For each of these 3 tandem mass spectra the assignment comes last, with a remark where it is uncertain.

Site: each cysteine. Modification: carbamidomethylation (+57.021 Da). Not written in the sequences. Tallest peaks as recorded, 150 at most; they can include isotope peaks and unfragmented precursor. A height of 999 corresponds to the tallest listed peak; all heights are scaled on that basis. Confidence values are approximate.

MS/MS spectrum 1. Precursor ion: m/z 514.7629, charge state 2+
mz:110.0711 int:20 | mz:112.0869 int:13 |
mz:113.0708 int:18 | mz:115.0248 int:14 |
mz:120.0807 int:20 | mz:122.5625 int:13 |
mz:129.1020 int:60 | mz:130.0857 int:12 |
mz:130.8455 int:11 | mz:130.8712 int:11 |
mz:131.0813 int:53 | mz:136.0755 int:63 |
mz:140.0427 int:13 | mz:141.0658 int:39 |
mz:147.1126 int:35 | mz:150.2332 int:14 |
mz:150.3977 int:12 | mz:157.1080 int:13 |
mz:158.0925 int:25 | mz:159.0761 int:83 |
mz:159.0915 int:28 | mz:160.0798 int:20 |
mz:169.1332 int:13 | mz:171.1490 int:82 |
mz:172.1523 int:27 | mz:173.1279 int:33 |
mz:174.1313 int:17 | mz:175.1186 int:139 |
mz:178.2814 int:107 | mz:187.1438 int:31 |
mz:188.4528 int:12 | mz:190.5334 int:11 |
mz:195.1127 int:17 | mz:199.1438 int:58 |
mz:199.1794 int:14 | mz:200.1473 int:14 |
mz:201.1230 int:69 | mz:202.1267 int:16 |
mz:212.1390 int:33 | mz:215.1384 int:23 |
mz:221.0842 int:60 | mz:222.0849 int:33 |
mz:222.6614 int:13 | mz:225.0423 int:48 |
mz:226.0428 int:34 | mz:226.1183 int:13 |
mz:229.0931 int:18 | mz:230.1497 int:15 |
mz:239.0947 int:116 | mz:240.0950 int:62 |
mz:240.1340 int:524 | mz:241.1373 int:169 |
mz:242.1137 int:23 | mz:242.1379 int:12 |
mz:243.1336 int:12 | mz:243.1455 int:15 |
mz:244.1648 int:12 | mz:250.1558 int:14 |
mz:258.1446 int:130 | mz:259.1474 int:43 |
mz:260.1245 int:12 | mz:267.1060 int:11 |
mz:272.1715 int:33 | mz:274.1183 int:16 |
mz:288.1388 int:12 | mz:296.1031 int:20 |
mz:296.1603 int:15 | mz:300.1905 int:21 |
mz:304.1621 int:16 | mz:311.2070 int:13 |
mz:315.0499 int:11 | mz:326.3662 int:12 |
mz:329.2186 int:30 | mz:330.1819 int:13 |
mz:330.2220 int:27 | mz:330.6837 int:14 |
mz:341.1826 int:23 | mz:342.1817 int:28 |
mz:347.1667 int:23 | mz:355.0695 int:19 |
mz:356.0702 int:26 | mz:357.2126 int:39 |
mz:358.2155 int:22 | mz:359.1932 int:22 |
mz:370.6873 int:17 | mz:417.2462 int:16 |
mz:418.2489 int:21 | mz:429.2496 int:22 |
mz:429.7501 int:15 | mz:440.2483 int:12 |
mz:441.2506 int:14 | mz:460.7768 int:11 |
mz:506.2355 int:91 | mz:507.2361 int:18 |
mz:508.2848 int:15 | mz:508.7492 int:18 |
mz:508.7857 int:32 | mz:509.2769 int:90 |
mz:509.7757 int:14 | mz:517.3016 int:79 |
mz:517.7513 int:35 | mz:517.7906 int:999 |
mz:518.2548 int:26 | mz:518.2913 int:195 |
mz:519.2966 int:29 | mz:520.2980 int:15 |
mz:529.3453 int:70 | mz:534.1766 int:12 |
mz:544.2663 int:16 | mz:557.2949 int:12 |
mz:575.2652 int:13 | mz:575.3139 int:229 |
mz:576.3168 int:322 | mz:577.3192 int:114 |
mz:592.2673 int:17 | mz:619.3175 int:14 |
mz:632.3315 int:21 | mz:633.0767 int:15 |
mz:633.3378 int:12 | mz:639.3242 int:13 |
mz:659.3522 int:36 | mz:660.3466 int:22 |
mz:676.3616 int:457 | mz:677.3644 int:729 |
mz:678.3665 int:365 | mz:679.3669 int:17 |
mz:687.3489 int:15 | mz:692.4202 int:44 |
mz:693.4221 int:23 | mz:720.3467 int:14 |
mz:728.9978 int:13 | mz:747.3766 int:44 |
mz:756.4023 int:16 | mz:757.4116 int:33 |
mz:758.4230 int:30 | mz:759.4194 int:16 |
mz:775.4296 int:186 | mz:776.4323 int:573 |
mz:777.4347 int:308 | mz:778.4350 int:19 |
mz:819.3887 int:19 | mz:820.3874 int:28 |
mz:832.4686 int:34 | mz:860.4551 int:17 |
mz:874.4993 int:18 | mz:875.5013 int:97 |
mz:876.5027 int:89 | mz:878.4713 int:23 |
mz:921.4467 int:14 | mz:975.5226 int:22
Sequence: unassigned

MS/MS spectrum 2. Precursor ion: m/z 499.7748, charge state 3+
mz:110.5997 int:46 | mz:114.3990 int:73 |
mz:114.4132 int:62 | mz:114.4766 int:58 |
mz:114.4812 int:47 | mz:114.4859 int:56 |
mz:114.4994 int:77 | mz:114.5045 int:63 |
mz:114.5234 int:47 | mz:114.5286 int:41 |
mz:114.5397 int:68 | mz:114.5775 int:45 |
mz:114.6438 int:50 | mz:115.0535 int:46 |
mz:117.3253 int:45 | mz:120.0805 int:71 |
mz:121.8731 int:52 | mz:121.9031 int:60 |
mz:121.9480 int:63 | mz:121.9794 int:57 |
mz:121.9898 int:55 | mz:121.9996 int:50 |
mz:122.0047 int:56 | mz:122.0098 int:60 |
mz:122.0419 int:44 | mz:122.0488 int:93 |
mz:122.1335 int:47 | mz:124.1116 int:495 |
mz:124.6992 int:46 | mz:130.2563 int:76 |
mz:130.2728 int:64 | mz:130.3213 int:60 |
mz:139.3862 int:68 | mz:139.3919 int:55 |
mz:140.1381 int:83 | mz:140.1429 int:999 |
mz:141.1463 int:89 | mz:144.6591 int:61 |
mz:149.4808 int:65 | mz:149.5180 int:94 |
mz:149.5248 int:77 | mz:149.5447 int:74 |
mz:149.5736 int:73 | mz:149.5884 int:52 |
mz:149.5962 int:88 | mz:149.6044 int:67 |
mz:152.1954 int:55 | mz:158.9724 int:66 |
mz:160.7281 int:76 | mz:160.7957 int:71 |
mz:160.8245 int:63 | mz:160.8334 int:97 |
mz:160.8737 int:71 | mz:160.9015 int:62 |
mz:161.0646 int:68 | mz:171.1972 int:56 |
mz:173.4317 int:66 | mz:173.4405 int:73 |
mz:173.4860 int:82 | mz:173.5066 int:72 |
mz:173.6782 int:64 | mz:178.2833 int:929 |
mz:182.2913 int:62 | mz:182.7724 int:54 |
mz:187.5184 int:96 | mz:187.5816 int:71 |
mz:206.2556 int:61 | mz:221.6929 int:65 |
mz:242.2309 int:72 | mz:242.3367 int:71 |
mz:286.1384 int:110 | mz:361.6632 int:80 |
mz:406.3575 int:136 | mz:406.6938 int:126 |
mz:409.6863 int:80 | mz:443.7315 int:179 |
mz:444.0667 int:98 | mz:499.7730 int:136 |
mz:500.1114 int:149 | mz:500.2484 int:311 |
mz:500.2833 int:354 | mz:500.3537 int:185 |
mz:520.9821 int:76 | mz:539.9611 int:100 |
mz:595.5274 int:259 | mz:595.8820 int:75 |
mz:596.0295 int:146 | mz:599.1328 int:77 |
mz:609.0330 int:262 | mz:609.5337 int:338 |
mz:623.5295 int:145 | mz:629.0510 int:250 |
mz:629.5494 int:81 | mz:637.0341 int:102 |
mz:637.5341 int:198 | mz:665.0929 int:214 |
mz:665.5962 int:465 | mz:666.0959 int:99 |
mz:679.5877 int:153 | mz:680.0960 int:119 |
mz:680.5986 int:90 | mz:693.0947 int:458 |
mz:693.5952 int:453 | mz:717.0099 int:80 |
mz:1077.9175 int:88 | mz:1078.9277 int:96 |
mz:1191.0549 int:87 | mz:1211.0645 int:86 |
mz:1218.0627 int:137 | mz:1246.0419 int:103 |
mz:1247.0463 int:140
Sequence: no peptide assigned

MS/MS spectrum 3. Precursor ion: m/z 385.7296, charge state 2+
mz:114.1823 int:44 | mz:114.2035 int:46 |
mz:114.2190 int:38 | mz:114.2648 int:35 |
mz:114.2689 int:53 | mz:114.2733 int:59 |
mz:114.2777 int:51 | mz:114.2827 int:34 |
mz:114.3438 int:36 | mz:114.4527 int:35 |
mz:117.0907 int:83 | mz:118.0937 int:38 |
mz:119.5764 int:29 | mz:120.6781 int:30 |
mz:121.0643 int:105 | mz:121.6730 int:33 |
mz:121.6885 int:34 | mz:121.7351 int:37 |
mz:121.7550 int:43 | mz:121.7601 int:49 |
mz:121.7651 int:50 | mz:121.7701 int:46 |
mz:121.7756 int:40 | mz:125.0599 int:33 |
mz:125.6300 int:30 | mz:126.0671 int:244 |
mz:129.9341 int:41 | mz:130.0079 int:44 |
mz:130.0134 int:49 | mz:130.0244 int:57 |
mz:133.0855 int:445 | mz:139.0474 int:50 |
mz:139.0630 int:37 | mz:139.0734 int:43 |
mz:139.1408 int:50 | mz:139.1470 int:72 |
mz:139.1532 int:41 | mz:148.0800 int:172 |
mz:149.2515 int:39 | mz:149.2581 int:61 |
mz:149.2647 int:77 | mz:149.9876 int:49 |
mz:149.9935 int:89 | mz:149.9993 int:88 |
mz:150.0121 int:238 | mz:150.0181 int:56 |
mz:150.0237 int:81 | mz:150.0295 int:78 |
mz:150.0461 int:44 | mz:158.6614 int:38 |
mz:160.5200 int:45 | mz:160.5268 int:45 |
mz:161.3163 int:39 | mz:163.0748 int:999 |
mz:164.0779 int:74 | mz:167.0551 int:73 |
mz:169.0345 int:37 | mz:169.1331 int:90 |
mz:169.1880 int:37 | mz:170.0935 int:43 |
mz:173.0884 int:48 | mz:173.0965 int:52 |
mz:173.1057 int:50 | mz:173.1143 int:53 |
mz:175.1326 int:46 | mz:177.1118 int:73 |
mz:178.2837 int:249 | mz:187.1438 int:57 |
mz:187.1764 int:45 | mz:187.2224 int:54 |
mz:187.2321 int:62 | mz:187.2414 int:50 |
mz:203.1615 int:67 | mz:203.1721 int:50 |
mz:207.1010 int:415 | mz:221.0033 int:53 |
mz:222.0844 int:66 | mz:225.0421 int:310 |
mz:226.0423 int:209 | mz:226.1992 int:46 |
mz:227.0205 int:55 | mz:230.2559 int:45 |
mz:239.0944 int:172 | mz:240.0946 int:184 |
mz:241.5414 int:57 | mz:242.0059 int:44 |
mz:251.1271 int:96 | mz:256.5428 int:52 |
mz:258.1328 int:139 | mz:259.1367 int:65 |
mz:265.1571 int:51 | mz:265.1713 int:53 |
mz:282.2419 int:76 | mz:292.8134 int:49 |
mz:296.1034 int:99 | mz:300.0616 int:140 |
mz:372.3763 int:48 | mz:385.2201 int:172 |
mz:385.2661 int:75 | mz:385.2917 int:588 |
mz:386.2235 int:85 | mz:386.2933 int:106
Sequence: none found

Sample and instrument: Sample source (organism): Homo sapiens. Sample conditions: strain: U2OS; material: cells; genotype: overexpression of TMEM55B-GFP; extract: GFP immunoprecipitation, gel bands. Digestion was done with trypsin. The instrument in this experiment was Orbitrap Fusion Lumos; ions were fragmented by HCD.